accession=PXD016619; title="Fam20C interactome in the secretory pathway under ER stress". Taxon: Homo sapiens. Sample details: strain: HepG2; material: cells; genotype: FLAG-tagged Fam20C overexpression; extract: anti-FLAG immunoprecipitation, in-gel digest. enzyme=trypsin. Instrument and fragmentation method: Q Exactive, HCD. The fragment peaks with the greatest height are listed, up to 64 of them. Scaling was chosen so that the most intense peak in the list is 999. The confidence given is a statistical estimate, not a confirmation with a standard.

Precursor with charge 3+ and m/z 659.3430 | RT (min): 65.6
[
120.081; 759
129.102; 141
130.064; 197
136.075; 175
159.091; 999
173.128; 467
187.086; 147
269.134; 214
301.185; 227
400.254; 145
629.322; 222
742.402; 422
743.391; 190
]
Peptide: KKEDELWASFLNDVGPK (very likely)
Calculated monoisotopic mass: 1975.0051 Da
Mass error: +1.1 ppm
Intensity explained: 72%
Backbone bonds with an ion: 6 of 16
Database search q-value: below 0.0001
Organism: Homo sapiens
Neutral mass: 1975.007 Da
Matched peaks: 159.091 = immonium W, 120.081 = immonium F, 742.402 = y7+, 301.185 = y3+, 629.322 = y6+, 743.391 = b6+, 400.254 = y4+, 129.102 = b2++